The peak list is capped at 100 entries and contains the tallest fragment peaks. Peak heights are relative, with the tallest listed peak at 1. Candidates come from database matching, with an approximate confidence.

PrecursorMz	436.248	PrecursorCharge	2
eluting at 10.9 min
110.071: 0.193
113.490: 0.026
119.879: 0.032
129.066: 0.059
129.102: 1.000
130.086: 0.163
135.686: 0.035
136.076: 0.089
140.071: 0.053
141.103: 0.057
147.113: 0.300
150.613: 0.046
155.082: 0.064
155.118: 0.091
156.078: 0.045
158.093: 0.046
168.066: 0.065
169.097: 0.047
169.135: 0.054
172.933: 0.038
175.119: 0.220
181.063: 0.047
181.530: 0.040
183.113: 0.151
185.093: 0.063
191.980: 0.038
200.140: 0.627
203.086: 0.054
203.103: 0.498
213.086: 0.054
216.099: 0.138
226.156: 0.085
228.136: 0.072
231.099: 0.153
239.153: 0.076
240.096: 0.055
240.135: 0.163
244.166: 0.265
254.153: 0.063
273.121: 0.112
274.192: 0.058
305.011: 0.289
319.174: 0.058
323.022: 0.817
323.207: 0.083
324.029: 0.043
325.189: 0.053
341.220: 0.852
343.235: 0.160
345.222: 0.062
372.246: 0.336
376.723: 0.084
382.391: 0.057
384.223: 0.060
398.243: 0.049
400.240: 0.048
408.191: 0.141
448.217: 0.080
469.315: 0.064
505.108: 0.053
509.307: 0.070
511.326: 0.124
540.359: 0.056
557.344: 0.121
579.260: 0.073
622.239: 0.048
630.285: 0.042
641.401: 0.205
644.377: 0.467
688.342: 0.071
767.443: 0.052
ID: TETAKPPK
Posterior probability: 99%
Modified residues: none | Chemical formula: C38H66N10O13 | Monoisotopic mass: 870.4811 Da | Bonds covered: 5 of 7 | Protein: Leucine-rich PPR motif-containing protein, mitochondrial (bsf, Q9VJ86) | Species: Drosophila melanogaster
Ions assigned: y(1)-H2O at 129.102; y(1)-NH3 at 130.086; y(1) at 147.113; a(2) at 203.103; b(2)-H2O at 213.086; y(2)-H2O at 226.156; b(2) at 231.099; y(2) at 244.166; y(3)-H2O at 323.207; y(3) at 341.220; y(7)-H2O²⁺ at 376.723; internal TAKP at 398.243; y(4) at 469.315; y(6) at 641.401

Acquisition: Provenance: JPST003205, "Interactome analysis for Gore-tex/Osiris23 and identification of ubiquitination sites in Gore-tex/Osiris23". Organism: Drosophila melanogaster. The sample: strain: Schneider 2 (S2) cells; material: cultured cells; medium: Sf-900II serum-free medium. The peptides result from digestion with trypsin.